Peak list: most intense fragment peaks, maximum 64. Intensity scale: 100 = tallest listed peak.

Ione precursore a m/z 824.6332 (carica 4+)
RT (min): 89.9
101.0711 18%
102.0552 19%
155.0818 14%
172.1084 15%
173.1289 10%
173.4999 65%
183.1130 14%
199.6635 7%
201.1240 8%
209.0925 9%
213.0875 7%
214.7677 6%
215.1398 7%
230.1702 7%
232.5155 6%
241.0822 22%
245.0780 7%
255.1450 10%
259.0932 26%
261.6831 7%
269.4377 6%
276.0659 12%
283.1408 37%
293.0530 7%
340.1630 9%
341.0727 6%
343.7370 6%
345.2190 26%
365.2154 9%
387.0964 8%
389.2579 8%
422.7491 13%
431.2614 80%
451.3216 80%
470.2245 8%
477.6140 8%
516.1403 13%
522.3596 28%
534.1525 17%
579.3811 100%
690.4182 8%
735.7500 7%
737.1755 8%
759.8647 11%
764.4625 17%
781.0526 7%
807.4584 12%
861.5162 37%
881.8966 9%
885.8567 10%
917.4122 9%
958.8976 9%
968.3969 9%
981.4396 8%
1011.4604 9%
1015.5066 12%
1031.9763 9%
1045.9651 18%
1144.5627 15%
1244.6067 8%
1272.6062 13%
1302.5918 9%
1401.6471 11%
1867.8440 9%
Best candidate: VTEGTIREEQEEC[Carbamidomethyl]DEELEEEPGQGAK[TMTpro], probability 0.90
Molecular formula: C128[13C]7H216N34[15N]2O57S
Calculated monoisotopic mass: 3294.5006 Da
Bond coverage: 9 of 25
Protein: Band 4.1-like protein 2 (Epb41l2, O70318)
Location: 744-769
Neutral mass: 3294.504 Da
Ions assigned:
- 451.32: y1
- 522.36: y2
- 261.68: y2++
- 579.38: y3
- 764.46: y5
- 861.52: y6
- 431.26: y6++
- 201.12: b2
- 1015.51: b9
- 1272.61: b11
- 1401.65: b12
- 690.42: y4-NH3
- 422.75: y6-NH3++
- 183.11: b2-H2O
- 470.22: b5-H2O
- 958.90: b16-H2O++
- 173.13: a2
- 155.08: int(PG)
- 215.14: int(TI)
- 241.08: int(EE-H2O)
- 245.08: int(DE)
- 259.09: int(EE)
- 276.07: int(C[Carbamidomethyl]D)
- 283.14: int(PGQ)
- 340.16: int(PGQG)
- 534.15: int(EEC[Carbamidomethyl]D)
- 101.07: Q immonium
- 102.06: E immonium

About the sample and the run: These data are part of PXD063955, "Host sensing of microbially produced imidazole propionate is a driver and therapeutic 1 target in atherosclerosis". The biological material was derived from Mus musculus. Digestion of the proteins employed trypsin. Which instrument and fragmentation? Orbitrap Fusion and HCD.